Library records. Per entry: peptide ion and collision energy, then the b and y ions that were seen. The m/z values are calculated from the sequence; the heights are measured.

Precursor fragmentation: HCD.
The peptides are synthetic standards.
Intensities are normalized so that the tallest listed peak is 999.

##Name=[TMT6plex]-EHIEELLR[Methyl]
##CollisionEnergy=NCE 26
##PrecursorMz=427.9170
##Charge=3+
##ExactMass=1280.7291
Product m/z | RelativeIntensity | annotation
--- | --- | ---
496.272 | 999 | b2
673.388 | 559 | y5
544.345 | 360 | y4
248.639 | 220 | b2++
369.703 | 210 | b4++
415.303 | 130 | y3
434.224 | 130 | b5++
359.213 | 120 | b1
305.182 | 90 | b3++
189.135 | 80 | y1
302.219 | 70 | y2
786.472 | 60 | y6
393.740 | 50 | y6++
609.356 | 40 | b3
490.766 | 30 | b6++
462.269 | 20 | y7++
738.398 | 10 | b4

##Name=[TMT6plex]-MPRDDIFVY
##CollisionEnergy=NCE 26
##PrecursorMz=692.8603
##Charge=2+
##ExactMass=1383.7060
Product m/z | RelativeIntensity | annotation
--- | --- | ---
602.323 | 999 | b8++
422.713 | 519 | b5++
552.789 | 420 | b7++
365.199 | 160 | b4++
1024.510 | 140 | y8
1104.571 | 130 | b7
479.255 | 120 | b6++
281.150 | 100 | y2
361.211 | 100 | b1
182.081 | 80 | y1
844.418 | 50 | b5
1203.639 | 50 | b8
729.392 | 30 | b4
957.503 | 30 | b6
428.218 | 10 | y3
656.329 | 10 | y5

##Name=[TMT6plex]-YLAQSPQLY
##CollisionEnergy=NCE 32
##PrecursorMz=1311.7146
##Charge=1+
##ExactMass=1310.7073
Product m/z | RelativeIntensity | annotation
--- | --- | ---
705.413 | 999 | b4
792.445 | 849 | b5
577.355 | 619 | b3
506.318 | 539 | b2
393.234 | 400 | b1
1017.557 | 290 | b7
1130.641 | 130 | b8
520.277 | 120 | y4
607.309 | 30 | y5
889.498 | 20 | b6
182.081 | 10 | y1
919.488 | 10 | y8

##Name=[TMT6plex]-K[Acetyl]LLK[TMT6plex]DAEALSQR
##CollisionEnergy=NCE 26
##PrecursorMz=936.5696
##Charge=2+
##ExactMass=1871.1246
Product m/z | RelativeIntensity | annotation
--- | --- | ---
774.410 | 999 | y7
1098.729 | 619 | b5
175.119 | 460 | y1
574.331 | 390 | y5
585.387 | 340 | b6++
400.276 | 300 | b1
1298.808 | 170 | b7
513.360 | 150 | b2
889.437 | 140 | y8
390.210 | 130 | y3
849.514 | 130 | b11++
741.968 | 110 | b9++
983.702 | 110 | b4
736.935 | 100 | y11++
1472.863 | 100 | y11
1359.779 | 90 | y10
685.426 | 80 | b8++
626.444 | 70 | b3
303.178 | 60 | y2
1246.695 | 60 | y9
1482.930 | 60 | b9
703.373 | 50 | y6
785.484 | 50 | b10++
1698.020 | 50 | b11
503.294 | 40 | y4
623.851 | 40 | y9++
1169.766 | 40 | b6
1569.962 | 40 | b10

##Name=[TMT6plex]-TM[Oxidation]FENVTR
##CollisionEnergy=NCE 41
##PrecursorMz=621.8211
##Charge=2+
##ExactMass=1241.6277
Product m/z | RelativeIntensity | annotation
--- | --- | ---
175.119 | 999 | y1
489.278 | 420 | y4
331.218 | 310 | b1
765.389 | 190 | y6
868.407 | 140 | b5
276.167 | 130 | y2
478.253 | 130 | b2
618.321 | 90 | y5
375.235 | 80 | y3
625.322 | 80 | b3
754.364 | 70 | b4
967.476 | 20 | b6

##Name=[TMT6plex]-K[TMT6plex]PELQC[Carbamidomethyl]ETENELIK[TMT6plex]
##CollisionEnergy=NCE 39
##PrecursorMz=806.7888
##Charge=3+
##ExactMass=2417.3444
Product m/z | RelativeIntensity | annotation
--- | --- | ---
376.276 | 999 | y1
407.265 | 629 | b3++
489.360 | 629 | y2
587.428 | 629 | b1
527.837 | 460 | b5++
672.373 | 450 | b7++
602.444 | 420 | y3
607.852 | 320 | b6++
722.897 | 260 | b8++
463.807 | 220 | b4++
845.529 | 210 | y5
787.418 | 190 | b9++
731.486 | 170 | y4
844.440 | 170 | b10++
294.218 | 150 | b1++
813.523 | 130 | b3
908.961 | 120 | b11++
926.608 | 90 | b4
974.572 | 90 | y6
1054.666 | 70 | b5
1075.620 | 70 | y7
965.503 | 30 | b12++
1204.662 | 30 | y8
342.744 | 20 | b2++
1343.739 | 20 | b7

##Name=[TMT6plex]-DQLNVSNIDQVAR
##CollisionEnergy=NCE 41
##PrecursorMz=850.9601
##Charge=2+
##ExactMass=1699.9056
Product m/z | RelativeIntensity | annotation
--- | --- | ---
473.283 | 999 | y4
345.197 | 779 | b1
175.119 | 569 | y1
700.383 | 539 | b4
586.340 | 280 | b3
799.451 | 190 | b5
701.394 | 160 | y6
246.156 | 130 | y2
1000.526 | 130 | b7
902.469 | 120 | y8
1001.537 | 110 | y9
886.483 | 100 | b6
1228.637 | 90 | b9
588.310 | 80 | y5
1356.723 | 80 | y12
1115.580 | 70 | y10
815.437 | 40 | y7
1113.610 | 20 | b8

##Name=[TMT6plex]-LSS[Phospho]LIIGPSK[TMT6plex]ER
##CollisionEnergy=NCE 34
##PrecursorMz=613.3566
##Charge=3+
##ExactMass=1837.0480
Product m/z | RelativeIntensity | annotation
--- | --- | ---
508.309 | 999 | y7++
451.766 | 959 | y6++
175.119 | 689 | y1
621.393 | 669 | y9++
343.254 | 579 | b1
902.526 | 330 | y6
423.256 | 300 | y5++
748.451 | 300 | y4
823.453 | 270 | b5
430.286 | 180 | b2
1015.610 | 150 | y7
845.504 | 130 | y5
832.475 | 110 | b11++
936.537 | 90 | b6
331.213 | 40 | y3++

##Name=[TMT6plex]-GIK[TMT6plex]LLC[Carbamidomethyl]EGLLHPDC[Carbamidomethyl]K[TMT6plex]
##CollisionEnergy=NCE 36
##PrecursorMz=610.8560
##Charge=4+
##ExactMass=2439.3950
Product m/z | RelativeIntensity | annotation
--- | --- | ---
721.944 | 999 | b9++
748.386 | 939 | y4
665.402 | 789 | b8++
778.486 | 639 | b10++
374.697 | 599 | y4++
536.306 | 380 | y2
651.333 | 290 | y3
376.276 | 140 | y1
636.891 | 140 | b7++
443.226 | 110 | y5++
492.355 | 110 | b5++
572.370 | 80 | b6++
435.812 | 70 | b4++
847.015 | 70 | b11++
565.013 | 60 | b11+++
379.270 | 40 | b3++
635.706 | 40 | b13+++
885.445 | 40 | y5
1555.965 | 40 | b10
1442.880 | 30 | b9
400.276 | 20 | b2
584.821 | 20 | y8++
983.702 | 20 | b5
1329.797 | 20 | b8
268.657 | 10 | y2++
287.192 | 10 | b1
689.049 | 10 | b14+++
757.534 | 10 | b3
870.618 | 10 | b4